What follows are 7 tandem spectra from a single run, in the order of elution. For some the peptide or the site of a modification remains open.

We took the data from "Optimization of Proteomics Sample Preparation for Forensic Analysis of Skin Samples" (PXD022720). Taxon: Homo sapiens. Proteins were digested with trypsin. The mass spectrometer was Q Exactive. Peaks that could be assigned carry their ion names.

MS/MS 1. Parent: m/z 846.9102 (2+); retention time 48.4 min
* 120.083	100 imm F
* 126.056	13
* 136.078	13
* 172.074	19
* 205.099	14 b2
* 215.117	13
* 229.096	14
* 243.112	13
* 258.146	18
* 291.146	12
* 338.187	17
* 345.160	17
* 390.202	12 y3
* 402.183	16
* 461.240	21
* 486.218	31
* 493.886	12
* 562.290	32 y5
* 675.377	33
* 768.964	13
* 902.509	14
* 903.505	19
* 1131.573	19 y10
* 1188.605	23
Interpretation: FGLEDEPLETATKEN [50%] or something else [50%]

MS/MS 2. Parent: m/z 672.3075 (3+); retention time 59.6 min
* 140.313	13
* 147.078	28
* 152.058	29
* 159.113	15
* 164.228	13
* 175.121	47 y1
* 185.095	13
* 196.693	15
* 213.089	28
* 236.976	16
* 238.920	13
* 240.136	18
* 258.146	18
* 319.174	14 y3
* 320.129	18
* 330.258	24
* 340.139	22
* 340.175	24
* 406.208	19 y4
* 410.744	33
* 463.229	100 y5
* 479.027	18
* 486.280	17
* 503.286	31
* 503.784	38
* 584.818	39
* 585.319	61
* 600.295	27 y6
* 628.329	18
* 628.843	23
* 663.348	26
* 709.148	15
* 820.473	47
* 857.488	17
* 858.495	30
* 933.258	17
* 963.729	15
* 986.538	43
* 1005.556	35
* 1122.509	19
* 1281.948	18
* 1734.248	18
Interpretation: RHGSSSGSSSHYGQHGSGSR [90%]
Elemental formula: C78H119N33O31; Share of listed intensity explained: 19%; Residues the ladder does not order: R1-Q14, G18-S19

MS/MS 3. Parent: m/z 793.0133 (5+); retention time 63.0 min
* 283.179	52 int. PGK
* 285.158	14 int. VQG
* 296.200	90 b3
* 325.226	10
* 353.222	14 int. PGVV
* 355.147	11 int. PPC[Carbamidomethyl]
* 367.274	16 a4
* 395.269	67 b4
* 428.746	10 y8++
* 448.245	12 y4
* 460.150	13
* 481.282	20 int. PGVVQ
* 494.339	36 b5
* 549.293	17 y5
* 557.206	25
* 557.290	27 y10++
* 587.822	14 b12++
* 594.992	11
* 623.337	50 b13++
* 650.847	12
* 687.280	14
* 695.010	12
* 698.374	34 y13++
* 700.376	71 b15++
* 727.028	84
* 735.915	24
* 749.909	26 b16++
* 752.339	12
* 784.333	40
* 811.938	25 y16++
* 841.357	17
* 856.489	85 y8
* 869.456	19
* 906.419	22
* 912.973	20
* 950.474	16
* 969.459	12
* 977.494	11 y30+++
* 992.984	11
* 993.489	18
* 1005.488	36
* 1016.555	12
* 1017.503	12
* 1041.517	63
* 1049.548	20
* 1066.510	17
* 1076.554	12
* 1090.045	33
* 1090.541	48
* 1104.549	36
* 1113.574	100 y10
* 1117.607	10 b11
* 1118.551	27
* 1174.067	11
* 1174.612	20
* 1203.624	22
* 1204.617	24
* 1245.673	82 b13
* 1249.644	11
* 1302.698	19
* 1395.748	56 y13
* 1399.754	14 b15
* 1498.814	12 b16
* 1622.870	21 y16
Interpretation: PVVVVVDQHGSGAPGVVQGPPC[Carbamidomethyl]SNGGLPGKPC[Carbamidomethyl]PPITSVDK via the M+1 peak [90%]
Elemental formula: C172H279N49O54S2; Share of listed intensity explained: 55%; Residues the ladder does not order: P1-V3, V6-G10, P14-G15, V17-N24, G25-L27, P28-K30, P31-C32, P33-I35, S37-K40

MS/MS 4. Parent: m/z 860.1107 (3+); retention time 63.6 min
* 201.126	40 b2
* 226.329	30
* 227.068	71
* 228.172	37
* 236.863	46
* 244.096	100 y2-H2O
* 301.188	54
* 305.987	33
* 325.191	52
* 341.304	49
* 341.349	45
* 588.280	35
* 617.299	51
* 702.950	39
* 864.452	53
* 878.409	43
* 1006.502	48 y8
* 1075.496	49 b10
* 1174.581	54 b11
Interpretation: ISTDKETNEGVLSVVKPLNYEEN [55%] or something else [45%]

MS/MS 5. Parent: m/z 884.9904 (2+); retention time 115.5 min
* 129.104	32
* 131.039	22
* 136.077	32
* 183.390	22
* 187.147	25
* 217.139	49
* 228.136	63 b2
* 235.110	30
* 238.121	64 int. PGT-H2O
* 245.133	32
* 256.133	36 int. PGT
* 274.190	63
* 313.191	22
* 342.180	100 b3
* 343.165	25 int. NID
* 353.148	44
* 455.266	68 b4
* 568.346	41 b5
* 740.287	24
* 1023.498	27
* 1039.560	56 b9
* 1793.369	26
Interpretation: INNLIENIDPGTVMLL [85%] or something else [15%]
Elemental formula: C78H133N19O25S; Share of listed intensity explained: 50%; Residues the ladder does not order: I1-N2, E6-D9, P10-L16

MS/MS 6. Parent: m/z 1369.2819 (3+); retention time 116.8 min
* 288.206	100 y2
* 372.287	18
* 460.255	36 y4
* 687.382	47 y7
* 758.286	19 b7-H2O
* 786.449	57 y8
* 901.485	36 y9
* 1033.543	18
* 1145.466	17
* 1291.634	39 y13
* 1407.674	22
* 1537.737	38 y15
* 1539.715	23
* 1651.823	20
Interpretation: EQC[Carbamidomethyl]DGSVGFGGSPDELGETTLDAMIMDGTTMDVGAVGDLR via the M+2 peak [60%] or something else [40%]

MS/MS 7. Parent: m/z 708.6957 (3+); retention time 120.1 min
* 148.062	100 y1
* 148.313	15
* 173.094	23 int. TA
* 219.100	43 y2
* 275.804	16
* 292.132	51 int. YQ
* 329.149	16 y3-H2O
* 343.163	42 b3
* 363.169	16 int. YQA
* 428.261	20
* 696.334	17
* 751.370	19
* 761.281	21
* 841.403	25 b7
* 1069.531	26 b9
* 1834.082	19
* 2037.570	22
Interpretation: LDNLQQEIDFLTALYQAE [90%]
Elemental formula: C95H146N22O33; Share of listed intensity explained: 70%; Residues the ladder does not order: L1-N3, L4-E7, I8-D9, F10-Q16